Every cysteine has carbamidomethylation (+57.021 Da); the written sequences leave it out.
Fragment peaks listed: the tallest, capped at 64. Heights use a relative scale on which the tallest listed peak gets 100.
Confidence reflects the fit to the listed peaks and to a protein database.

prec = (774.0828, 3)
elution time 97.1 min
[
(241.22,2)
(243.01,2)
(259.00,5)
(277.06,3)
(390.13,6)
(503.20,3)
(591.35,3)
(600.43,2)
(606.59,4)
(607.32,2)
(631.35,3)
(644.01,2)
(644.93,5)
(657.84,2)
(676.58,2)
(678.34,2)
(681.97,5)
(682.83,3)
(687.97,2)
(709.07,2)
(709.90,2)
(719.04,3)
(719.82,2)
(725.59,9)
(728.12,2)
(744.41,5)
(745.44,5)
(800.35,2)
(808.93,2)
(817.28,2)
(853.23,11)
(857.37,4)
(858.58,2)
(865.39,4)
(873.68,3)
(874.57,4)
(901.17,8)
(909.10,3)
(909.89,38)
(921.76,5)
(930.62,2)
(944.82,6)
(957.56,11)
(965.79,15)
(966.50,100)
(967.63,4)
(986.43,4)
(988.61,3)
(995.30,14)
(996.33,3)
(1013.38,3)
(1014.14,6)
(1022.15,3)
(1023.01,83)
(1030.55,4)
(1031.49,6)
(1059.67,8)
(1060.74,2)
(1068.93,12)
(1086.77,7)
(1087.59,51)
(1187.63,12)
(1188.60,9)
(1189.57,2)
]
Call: IAFTSALQRAQKTCQIILEE
Confidence: 99%
Elemental formula: C101H170N28O32S
Mass error: +0.4 ppm
Bond coverage: 14 of 19
From protein: Phosphoglycerate mutase (gpm1, P36623)
Residues: 58-77
Precursor neutral mass: 2319.227 Da
Cleavage: one end was not made by the enzyme
Residues whose order the peaks leave open: I1-A2, T4-S5, L7-R9, K12-T13
Labelled peaks: [(277.06, "y2"), (390.13, "y3"), (503.20, "y4"), (744.41, "y6"), (631.35, "y10 2+"), (865.39, "y14 2+"), (901.17, "y15 2+"), (995.30, "y17 2+"), (1068.93, "y18 2+"), (591.35, "b6"), (988.61, "b9"), (1187.63, "b11"), (709.07, "b13 2+"), (853.23, "b15 2+"), (909.89, "b16 2+"), (966.50, "b17 2+"), (1023.01, "b18 2+"), (1087.59, "b19 2+"), (259.00, "y2-H2O"), (1188.60, "b11 13C")]

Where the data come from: The sample was sourced from Schizosaccharomyces pombe OY26. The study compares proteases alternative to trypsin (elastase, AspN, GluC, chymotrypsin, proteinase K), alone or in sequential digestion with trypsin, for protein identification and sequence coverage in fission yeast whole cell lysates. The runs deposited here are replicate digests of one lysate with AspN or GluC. Experimental condition: strain: oy26; material: whole cell lysate; extract: in-gel digest with GluC. Proteins were subjected to digestion with Glu-C. For these measurements the instrument was LTQ Orbitrap Elite and fragmentation was done by CID. Fragment tolerance: 0.5 m/z.